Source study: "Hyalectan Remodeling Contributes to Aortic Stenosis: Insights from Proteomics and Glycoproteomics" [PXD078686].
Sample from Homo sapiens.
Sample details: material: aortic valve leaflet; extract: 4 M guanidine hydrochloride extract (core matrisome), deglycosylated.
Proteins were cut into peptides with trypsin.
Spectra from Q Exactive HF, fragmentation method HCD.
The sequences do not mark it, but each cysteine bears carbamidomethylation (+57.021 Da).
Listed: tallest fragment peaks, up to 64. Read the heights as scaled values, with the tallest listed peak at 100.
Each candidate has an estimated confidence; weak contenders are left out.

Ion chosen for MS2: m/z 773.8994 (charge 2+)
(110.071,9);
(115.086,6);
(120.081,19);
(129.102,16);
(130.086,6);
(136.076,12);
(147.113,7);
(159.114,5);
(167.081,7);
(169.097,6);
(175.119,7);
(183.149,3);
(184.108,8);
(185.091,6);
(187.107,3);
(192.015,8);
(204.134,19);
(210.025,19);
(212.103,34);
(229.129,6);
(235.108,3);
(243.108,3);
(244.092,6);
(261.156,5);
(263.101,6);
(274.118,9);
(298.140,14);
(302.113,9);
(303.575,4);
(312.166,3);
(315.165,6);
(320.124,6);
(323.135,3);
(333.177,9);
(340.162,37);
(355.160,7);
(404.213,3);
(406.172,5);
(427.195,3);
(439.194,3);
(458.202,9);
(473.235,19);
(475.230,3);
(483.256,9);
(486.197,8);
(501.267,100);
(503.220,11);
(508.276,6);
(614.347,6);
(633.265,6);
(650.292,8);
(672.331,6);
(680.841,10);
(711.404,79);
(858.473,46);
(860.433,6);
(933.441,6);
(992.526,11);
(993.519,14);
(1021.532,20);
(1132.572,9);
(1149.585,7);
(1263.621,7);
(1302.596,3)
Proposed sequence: VSPNQYFPLPAEGK, probability 99%
Modified residues: none
Molecular formula: C72H107N17O21
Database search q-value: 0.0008
Protein match: Target of Nesh-SH3 (ABI3BP, Q7Z7G0)
Observed mass: 1545.784 Da
Cleavage: one end was not made by the enzyme
Residues the ladder does not order: V1-S2
Fragment annotation: 147.113 (y1), 204.134 (y2), 333.177 (y3), 404.213 (y4), 501.267 (y5), 614.347 (y6), 711.404 (y7), 858.473 (y8), 1021.532 (y9), 1149.585 (y10), 1263.621 (y11), 680.841 (y12++), 187.107 (b2), 933.441 (b8), 129.102 (y1-H2O), 130.086 (y1-NH3), 315.165 (y3-H2O), 483.256 (y5-H2O), 1132.572 (y10-NH3), 672.331 (y12-NH3++), 169.097 (b2-H2O), 159.114 (a2), 167.081 (internal-SP-H2O), 184.108 (internal-PN-CO), 185.091 (internal-SP), 212.103 (internal-PN), 243.108 (internal-NQ), 298.140 (internal-PAE), 340.162 (internal-PNQ), 355.160 (internal-PAEG), 406.172 (internal-NQY), 427.195 (internal-SPNQ), 439.194 (internal-QYF), 508.276 (internal-PLPAE), 650.292 (internal-PNQYF), 120.081 (F immonium), 136.076 (Y immonium)